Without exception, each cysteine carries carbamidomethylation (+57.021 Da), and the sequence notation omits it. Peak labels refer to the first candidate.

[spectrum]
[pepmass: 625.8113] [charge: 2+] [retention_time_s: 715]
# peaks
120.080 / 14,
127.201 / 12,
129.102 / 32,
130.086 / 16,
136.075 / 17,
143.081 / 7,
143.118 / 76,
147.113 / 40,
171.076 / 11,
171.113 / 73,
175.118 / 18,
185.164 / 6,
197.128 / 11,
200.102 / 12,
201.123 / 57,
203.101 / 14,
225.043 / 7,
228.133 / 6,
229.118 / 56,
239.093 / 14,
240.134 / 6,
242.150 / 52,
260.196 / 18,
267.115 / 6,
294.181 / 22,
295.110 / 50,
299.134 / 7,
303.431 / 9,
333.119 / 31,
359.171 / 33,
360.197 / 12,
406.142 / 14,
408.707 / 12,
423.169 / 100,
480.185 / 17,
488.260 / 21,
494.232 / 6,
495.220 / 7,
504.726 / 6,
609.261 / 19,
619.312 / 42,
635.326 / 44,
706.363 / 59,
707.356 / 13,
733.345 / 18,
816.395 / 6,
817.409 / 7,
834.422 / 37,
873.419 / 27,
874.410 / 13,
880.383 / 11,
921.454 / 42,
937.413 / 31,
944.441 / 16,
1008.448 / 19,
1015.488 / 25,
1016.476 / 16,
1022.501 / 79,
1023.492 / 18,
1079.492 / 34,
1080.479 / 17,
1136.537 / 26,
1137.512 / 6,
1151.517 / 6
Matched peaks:
m/z 175.118: y1+ +R
m/z 360.197: y3+ +NA
m/z 488.260: y4+ +Q
m/z 635.326: y5+ +F
m/z 706.363: y6+ +A
m/z 834.422: y7+ +Q
m/z 921.454: y8+ +S
m/z 1022.501: y9+ +T
m/z 229.118: b2+ +VE
m/z 201.123: a2+
m/z 120.080: imm(F)
Peptide candidates:
  VETSQAFQNAR (confidence 99%)
Mods: none; Calculated monoisotopic mass: 1249.6051 Da; Share of listed intensity explained: 28%; Backbone bonds with an ion: 8 of 10; Neutral mass: 1249.608 Da

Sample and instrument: Cleavage enzyme: trypsin. Fragment ions were generated by HCD.